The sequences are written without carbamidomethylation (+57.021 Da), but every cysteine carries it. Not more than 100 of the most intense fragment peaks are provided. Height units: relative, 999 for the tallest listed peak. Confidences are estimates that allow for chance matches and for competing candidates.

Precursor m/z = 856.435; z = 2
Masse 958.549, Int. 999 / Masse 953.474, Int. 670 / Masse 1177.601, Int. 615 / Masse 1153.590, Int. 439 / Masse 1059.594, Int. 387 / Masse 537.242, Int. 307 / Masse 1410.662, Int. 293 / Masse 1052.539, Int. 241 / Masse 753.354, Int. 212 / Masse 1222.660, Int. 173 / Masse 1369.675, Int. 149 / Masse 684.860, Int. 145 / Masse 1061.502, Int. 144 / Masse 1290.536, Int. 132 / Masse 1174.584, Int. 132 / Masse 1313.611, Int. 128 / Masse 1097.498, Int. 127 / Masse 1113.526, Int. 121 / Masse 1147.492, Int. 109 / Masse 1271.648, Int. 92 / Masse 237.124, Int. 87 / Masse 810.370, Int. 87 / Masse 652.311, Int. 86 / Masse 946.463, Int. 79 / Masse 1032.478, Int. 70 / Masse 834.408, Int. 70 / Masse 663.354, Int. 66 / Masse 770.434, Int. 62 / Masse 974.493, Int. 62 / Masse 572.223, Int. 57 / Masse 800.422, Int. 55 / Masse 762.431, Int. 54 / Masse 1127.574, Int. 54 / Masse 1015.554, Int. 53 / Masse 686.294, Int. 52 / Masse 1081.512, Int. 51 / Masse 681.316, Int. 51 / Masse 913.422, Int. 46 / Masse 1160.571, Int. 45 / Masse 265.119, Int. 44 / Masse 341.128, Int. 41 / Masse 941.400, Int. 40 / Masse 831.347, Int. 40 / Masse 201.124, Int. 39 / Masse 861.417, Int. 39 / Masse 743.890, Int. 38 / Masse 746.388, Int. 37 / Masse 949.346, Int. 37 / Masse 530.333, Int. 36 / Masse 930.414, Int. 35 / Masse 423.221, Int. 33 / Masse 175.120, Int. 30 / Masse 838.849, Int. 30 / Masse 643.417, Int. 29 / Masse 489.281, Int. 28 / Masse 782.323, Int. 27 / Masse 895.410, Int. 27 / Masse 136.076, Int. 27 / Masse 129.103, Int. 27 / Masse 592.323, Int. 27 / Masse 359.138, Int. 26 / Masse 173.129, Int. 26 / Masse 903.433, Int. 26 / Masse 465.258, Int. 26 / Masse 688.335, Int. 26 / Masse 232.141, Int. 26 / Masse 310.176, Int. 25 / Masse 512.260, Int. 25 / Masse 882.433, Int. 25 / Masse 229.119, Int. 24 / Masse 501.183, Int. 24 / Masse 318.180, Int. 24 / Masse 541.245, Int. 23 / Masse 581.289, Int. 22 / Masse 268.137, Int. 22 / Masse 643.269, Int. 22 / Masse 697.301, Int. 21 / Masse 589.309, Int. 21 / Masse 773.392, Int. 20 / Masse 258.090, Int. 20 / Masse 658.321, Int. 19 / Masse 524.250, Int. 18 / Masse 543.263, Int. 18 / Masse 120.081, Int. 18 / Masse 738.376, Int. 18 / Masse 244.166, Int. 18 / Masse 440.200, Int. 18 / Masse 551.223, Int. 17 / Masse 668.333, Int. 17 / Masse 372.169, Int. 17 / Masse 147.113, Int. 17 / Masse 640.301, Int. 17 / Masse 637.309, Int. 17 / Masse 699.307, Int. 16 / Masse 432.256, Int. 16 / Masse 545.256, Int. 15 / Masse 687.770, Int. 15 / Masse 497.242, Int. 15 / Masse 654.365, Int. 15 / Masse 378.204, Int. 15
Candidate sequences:
  SLSDSYTPVVAAAFQR [0.95]
Modified residues: none; Backbone bonds with an ion: 8 of 15; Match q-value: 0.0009; Organism: Toxoplasma gondii; Precursor neutral mass: 1710.855 Da
Marked peaks: 958.55 (y(9)+) | 1059.59 (y(10)+) | 1222.66 (y(11)+) | 663.35 (y(6)+) | 762.43 (y(7)+) | 201.12 (b(2)+) | 175.12 (y(1)+) | 136.08 (immonium Y) | 592.32 (y(5)+) | 173.13 (a(2)+) | 120.08 (immonium F)

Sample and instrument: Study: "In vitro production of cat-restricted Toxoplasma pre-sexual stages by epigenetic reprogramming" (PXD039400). Species listed for the study: Homo sapiens and Toxoplasma gondii RH. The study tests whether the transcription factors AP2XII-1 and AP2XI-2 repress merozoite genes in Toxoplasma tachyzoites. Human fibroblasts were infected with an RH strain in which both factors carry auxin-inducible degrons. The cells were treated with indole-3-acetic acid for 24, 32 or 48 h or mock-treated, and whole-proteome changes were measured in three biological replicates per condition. Infected human fibroblasts were lysed in cell lysis buffer. Proteins were stacked on a NuPAGE gel and digested in-gel with trypsin. NanoLC-MS/MS used a 200 cm µPAC column, a 360-min gradient and a Q Exactive HF. Recorded for this sample: strain: RH AP2XII-1 mAID / AP2XI-2 mAID; material: infected human foreskin fibroblast cells; genotype: AP2XII-1 and AP2XI-2 conditional double knockdown (auxin-inducible degron); treatment: indole-3-acetic acid (AP2 depletion); time: 48 h; medium: DMEM with 10% fetal bovine serum. For digestion, trypsin was used. Data acquired on Q Exactive HF.